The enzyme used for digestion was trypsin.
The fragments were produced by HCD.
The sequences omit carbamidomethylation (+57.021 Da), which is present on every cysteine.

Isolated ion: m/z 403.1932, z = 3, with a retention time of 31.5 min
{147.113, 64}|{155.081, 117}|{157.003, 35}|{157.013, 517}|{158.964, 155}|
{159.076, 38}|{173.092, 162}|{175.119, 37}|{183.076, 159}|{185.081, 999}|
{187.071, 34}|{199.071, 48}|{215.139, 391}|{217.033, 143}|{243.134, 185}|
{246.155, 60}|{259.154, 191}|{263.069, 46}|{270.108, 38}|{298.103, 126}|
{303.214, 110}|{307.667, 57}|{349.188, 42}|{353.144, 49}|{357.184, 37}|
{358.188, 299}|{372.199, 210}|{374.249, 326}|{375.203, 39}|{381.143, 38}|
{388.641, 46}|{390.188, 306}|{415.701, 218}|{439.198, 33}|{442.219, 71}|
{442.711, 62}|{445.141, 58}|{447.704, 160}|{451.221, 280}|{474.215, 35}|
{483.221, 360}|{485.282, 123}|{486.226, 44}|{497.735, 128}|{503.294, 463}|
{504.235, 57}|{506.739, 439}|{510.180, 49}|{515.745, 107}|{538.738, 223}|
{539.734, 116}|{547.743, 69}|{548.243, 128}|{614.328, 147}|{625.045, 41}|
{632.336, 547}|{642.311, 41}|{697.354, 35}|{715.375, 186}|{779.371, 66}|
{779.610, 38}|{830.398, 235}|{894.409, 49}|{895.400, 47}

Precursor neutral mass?
That works out to 1206.558 Da: (m/z − 1.00728) × 3.

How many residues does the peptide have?
Residue count: 10.

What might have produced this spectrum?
{"IEADM[+15.9949]EEARK": "very high"}

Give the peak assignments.
147.113: y1 | 303.214: y2 | 374.249: y3 | 503.294: y4 | 632.336: y5 | 779.371: y6 | 390.188: y6(2+) | 447.704: y7(2+) | 483.221: y8(2+) | 547.743: y9(2+) | 243.134: b2 | 485.282: y4-18 | 614.328: y5-18 | 307.667: y5-18(2+) | 715.375: y6-64 | 358.188: y6-64(2+) | 830.398: y7-64 | 415.701: y7-64(2+) | 451.221: y8-64(2+) | 474.215: y8-18(2+) | 515.745: y9-64(2+) | 538.738: y9-18(2+) | 215.139: a2

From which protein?
Thiol:disulfide interchange protein (AZI86_10155, A0A150WSL8, Bdellovibrio bacteriovorus), residues 214 to 223 (not unique: other genes encoding it, 3).

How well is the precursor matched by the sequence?
The calculated value is m/z 403.1923, and the resulting error is +2.2 ppm.